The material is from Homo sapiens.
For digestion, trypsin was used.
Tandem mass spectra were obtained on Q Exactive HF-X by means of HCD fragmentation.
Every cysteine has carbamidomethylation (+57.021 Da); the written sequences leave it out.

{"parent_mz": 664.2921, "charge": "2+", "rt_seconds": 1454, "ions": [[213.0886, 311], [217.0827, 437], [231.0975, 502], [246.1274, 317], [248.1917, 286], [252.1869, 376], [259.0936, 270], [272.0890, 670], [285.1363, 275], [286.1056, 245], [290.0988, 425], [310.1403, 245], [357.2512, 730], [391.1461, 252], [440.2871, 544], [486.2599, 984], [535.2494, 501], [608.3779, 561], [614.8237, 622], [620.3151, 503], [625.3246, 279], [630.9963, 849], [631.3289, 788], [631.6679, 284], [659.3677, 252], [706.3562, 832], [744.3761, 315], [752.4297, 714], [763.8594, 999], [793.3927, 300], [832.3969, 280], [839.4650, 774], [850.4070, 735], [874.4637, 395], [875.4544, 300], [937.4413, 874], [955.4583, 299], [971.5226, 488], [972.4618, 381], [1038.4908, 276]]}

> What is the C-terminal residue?
That is lysine (K).

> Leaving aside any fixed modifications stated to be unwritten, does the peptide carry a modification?
Yes. Mods: phosphorylation on T10.

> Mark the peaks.
ion	m/z
y3	357.25
y6	706.36
y7	793.39
y8	850.41
y9	937.44
y10	1038.49
b3	290.10
b4	391.15
y4-H3PO4	440.29
y6-H3PO4	608.38
y8-H3PO4	752.43
y8-H2O	832.40
y9-H3PO4	839.47
b3-H2O	272.09
internal DT	217.08

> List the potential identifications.
SSDTSGSPAT(ph)PLK, 0.99

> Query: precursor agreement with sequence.
The calculated value is m/z 664.2925, and the resulting error is -0.6 ppm.